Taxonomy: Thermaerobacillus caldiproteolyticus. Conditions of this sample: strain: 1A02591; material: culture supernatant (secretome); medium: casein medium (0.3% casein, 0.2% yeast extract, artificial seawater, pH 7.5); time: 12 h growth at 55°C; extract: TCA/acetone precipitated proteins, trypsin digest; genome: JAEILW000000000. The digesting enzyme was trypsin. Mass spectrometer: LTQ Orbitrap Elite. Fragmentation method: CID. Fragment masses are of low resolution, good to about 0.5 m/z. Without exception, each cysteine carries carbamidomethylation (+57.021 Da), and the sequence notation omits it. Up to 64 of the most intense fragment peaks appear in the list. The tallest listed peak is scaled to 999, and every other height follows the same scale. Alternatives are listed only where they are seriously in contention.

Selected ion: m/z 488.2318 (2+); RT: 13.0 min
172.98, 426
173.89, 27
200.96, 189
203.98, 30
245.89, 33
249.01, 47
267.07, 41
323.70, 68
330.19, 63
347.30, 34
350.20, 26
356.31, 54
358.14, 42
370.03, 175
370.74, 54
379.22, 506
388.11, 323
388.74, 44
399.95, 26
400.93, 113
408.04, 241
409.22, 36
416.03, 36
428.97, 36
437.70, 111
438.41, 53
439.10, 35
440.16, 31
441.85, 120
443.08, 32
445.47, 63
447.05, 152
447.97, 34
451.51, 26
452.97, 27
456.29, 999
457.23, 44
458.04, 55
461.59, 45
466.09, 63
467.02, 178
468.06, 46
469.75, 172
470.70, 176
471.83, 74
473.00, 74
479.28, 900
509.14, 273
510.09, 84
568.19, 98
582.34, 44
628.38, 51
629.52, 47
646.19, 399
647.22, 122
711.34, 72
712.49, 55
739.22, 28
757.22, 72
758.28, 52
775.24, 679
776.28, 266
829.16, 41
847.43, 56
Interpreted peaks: 479.28 = p-H2O^2; 775.24 = y7; 379.22 = y7-H2O^2; 172.98 = a2; 646.19 = y6; 388.11 = y7^2; 509.14 = y5; 776.28 = y7 iso1; 408.04 = y4; 200.96 = b2; 467.02 = b4; 647.22 = y6 iso1; 437.70 = y8^2; 568.19 = b5; 510.09 = y5 iso1; 757.22 = y7-H2O; 330.19 = b3; 468.06 = b4 iso1; 829.16 = b8; 409.22 = y4 iso1; 439.10 = a4; 203.98 = y2
Plausible peptides:
- TVEHTGM[Oxidation]GK: very strong, 99%
Chemical formula: C39H66N12O15S
Calculated monoisotopic mass: 974.4491 Da
Mass error: -0.1 ppm
Intensity explained: 59%
Backbone bonds with an ion: 7 of 8
Protein match: 2-dehydropantoate 2-reductase (HNR31_000864, A0A7V9Z4X4)
Species: Thermaerobacillus caldiproteolyticus
Residues whose order the peaks leave open: G6-M7